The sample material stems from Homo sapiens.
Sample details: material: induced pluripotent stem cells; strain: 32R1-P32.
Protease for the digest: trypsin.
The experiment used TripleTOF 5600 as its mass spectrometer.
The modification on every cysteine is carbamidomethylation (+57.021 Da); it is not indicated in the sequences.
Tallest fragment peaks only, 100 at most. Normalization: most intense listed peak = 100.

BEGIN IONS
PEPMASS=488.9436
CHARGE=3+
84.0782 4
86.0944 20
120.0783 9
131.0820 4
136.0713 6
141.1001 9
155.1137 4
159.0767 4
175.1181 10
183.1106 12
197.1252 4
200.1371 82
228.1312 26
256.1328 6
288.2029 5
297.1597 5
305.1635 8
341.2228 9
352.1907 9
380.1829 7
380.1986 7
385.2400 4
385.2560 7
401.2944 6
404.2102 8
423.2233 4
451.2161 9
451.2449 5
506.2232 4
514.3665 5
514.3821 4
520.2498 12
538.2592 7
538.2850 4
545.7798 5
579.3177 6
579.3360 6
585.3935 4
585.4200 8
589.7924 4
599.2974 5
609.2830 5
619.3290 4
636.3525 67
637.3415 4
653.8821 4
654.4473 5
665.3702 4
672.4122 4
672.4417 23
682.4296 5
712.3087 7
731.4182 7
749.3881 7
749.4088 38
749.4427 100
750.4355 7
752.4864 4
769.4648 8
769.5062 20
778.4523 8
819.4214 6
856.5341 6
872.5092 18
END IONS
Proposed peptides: {"SAPGGPAASPSALLLR": "high, 99%"}
Mods: none | Monoisotopic mass: 1463.8096 Da | Matched intensity: 23% | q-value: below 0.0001 | Protein's organism: Homo sapiens | Observed mass: 1463.809 Da | Stretches of unproven order: S1-A2, G4-A7, S11-A12
Fragment ions: 175.1181 [y1 +R] | 288.2029 [y2 +L] | 401.2944 [y3 +L] | 514.3665 [y4 +L] | 672.4417 [y6 +SA] | 769.5062 [y7 +P] | 385.2560 [y7^2] | 856.5341 [y8 +S] | 653.8821 [y14^2] | 159.0767 [b2 +SA] | 256.1328 [b3 +P] | 538.2592 [b7] | 520.2498 [b7-18] | 131.0820 [a2] | 228.1312 [a3] | 297.1597 [int(GPAA)] | 86.0944 [imm. L/I]